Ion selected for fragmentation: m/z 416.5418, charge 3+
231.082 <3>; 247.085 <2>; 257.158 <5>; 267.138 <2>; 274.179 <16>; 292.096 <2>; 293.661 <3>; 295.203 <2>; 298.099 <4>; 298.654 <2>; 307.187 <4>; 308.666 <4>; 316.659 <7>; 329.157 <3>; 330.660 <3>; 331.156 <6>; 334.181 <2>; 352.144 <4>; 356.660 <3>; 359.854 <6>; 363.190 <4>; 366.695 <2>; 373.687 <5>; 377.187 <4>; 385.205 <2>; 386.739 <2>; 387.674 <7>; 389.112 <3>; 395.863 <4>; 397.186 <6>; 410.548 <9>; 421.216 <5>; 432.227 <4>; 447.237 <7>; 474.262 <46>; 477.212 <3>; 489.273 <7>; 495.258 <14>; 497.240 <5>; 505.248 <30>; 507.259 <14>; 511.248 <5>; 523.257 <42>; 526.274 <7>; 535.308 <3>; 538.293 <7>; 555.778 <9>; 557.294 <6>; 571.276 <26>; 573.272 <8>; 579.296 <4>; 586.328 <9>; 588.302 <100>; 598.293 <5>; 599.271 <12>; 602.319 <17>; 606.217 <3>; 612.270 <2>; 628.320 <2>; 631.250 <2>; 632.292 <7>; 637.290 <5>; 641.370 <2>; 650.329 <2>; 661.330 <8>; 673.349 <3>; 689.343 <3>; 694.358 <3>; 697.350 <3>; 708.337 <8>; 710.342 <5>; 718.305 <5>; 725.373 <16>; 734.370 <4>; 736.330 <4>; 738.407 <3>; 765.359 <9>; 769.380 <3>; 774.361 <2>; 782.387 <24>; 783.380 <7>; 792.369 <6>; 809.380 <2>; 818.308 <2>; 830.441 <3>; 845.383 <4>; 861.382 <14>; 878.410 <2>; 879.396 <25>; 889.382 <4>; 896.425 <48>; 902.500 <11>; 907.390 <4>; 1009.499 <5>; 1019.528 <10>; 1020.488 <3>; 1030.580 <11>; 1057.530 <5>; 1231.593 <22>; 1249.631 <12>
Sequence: HTINGHNAEVR
How sure: 99%
Modified residues: none
Monoisotopic mass: 1246.6167 Da
Explained intensity: 54%
Bond coverage: 9 of 10
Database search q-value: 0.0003
Species: Homo sapiens
Observed mass: 1246.604 Da
Ion assignments:
- 274.179: y2
- 474.262: y4
- 588.302: y5
- 725.373: y6
- 363.190: y6^2+
- 782.387: y7
- 896.425: y8
- 1009.499: y9
- 505.248: y9^2+
- 555.778: y10^2+
- 523.257: b5
- 330.660: b6^2+
- 774.361: b7
- 387.674: b7^2+
- 845.383: b8
- 257.158: y2-17
- 385.205: y3-18
- 571.276: y5-17
- 708.337: y6-17
- 765.359: y7-17
- 878.410: y8-18
- 879.396: y8-17
- 334.181: b3-18
- 495.258: a5
- 410.548: parent-18^3+
- 783.380: y7 isotope

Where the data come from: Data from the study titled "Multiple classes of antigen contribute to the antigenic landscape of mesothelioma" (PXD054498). organism=Homo sapiens. Conditions of this sample: material: pleural effusion cells; clinical group: epithelioid malignant pleural mesothelioma; extract: HLA class I peptides (W6/32 immunoprecipitation). The workflow contained no protease digestion step. Instrument for these spectra: Bruker Daltonics timsTOF series.